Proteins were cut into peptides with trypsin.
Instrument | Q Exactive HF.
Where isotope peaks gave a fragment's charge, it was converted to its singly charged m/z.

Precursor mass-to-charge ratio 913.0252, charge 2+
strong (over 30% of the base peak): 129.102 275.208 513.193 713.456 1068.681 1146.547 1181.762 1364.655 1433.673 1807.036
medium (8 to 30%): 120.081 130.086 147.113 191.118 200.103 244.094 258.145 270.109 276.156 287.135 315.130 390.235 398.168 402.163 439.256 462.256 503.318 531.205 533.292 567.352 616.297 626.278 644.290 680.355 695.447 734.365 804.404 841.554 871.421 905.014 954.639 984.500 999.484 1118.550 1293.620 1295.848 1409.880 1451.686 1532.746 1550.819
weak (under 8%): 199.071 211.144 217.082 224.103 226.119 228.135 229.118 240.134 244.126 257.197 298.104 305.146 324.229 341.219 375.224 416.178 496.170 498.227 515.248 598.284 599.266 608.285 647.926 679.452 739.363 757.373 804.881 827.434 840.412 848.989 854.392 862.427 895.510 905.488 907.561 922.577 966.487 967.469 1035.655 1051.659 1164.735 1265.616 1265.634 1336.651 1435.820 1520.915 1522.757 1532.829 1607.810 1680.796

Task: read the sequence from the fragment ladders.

The precursor ion at m/z 913.0252 carries charge 2+, so its neutral mass is 1824.036 Da.

From the C-terminus, the y series, with water plus one proton (19.018) as its origin:
y1 147.113: +128.095 = K
y2 275.208: +128.095 = K
y3 390.235: +115.027 = D
y4 503.318: +113.083 = L/I
y6 713.456: +210.138 = a gap that may be L/I + P (this step gives no order)
y7 841.554: +128.098 = K
y8 954.639: +113.085 = L/I
y9 1068.681: +114.042 = N
y10 1181.762: +113.081 = L/I
y12 1409.880: +228.118 = a gap that may be D + L/I, or E + V (this step gives no order)
Last y ion to MH+: 415.16 = residues left unassigned

For the b series, read from the N-terminus and start from a proton (1.007):
b2 217.082: +216.075 = a gap that may be D + T, or E + S (this step gives no order)
b4 416.178: +199.096 = a gap that may be A + Q (this step gives no order)
b5 531.205: +115.027 = D
b6 644.290: +113.085 = L/I
b7 757.373: +113.083 = L/I
b8 871.421: +114.048 = N
b9 984.500: +113.079 = L/I
b ion 1435.820: +451.320 = residues left unassigned
How far from the last b ion to MH+ minus water? 371.21 = residues left unassigned

Putting the steps together: [216.075][199.096]DLLNLK[210.138]LDKK. This is not a full sequence. Any L could be I.

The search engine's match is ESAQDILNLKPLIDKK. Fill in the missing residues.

ES accounts for the 216.075 gap (calc. 216.075).
AQ accounts for the 199.096 gap (calc. 199.096).
PL accounts for the 210.138 gap (calc. 210.137).
Peptide mass: 1824.036 Da (calculated).

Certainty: high
Interpreted peaks:
y(1)-H2O 129.102
y(1)-NH3 130.086
y(1) 147.113
b(2)-H2O 199.071
internal-AQ 200.103
internal-PL 211.144
b(2) 217.082
internal-LN 228.135
internal-DI 229.118
internal-QD 244.094
y(2)-H2O 257.197
b(3)-H2O 270.109
y(2) 275.208
internal-SAQ 287.135
internal-AQD 315.130
internal-PLI 324.229
internal-ILN 341.219
y(3) 390.235
b(4)-H2O 398.168
internal-SAQD 402.163
b(4) 416.178
internal-PLID 439.256
y(4) 503.318
b(5)-H2O 513.193
b(5) 531.205
internal-PLIDK 567.352
a(6) 616.297
b(6)-H2O 626.278
b(6) 644.290
y(11) 2+ 647.926
y(6)-H2O 695.447
y(6) 713.456
b(7)-H2O 739.363
b(7) 757.373
y(7) 841.554
b(8)-NH3 854.392
b(8) 871.421
y(8) 954.639
b(9)-H2O 966.487
b(9)-NH3 967.469
b(9) 984.500
y(9)-NH3 1051.659
y(9) 1068.681
y(10)-NH3 1164.735
y(10) 1181.762
y(12) 1409.880
b(13) 1435.820
y(13)-NH3 1520.915
b(14)-H2O 1532.829